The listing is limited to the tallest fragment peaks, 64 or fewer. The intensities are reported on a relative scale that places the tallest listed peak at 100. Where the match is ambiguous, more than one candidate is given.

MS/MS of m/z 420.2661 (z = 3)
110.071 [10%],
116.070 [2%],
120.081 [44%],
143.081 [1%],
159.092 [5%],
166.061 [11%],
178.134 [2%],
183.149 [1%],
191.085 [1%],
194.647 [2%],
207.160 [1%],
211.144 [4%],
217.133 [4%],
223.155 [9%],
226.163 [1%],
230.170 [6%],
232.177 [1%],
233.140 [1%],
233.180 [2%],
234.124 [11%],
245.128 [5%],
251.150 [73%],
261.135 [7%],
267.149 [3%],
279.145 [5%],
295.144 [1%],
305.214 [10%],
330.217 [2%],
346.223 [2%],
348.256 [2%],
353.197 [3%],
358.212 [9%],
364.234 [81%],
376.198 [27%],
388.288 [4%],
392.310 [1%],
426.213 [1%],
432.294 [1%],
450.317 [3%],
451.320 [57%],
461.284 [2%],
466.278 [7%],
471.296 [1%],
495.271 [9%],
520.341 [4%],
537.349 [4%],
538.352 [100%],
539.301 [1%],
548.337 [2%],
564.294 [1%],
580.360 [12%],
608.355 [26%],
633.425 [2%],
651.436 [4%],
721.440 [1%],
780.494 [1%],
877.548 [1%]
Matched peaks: imm. H at 110.071, imm. F at 120.081, int(IP-CO) at 183.149, int(IP) at 211.144, int(PF-CO) at 217.133, a2 at 223.155, y1++ at 226.163, b2-H2O at 233.140, int(PF) at 245.128, b2 at 251.150, cleaved tag at 305.214, b3-H2O at 346.223, int(IPF) at 358.212, b3 at 364.234, y1 at 451.320, b4 at 461.284, int(IPFI) at 471.296, int(HIPF) at 495.271, y2-H2O at 520.341, y2 at 538.352, a5 at 580.360, b5 at 608.355, y3-H2O at 633.425, y3 at 651.436, b6 at 721.440, y4-H2O at 780.494, y5-H2O at 877.548
Peptide call: IHIPFISK[+304.2071] (99%)
Elemental formula: C55[13C]7H100N12[15N]2O13; Monoisotopic mass: 1257.7770 Da; Error: -0.4 ppm; From protein: COP9 signalosome complex subunit 2 (Cops2, P61203); Residues: 369-376; Species: Rattus norvegicus; Precursor neutral mass: 1257.776 Da; Residues whose order the peaks leave open: I1-H2

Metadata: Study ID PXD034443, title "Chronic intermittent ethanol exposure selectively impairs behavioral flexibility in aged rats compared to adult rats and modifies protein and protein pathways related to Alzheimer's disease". The sample was sourced from Rattus norvegicus. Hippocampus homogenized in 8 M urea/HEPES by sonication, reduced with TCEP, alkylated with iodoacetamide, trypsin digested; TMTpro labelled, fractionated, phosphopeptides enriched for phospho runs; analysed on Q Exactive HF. Conditions of this sample: material: hippocampus; time: young adult (8 weeks old at start); tmt mix: ethanol gavage and water gavage rats; fraction: 18. For digestion, trypsin was used. The instrument used was Q Exactive HF.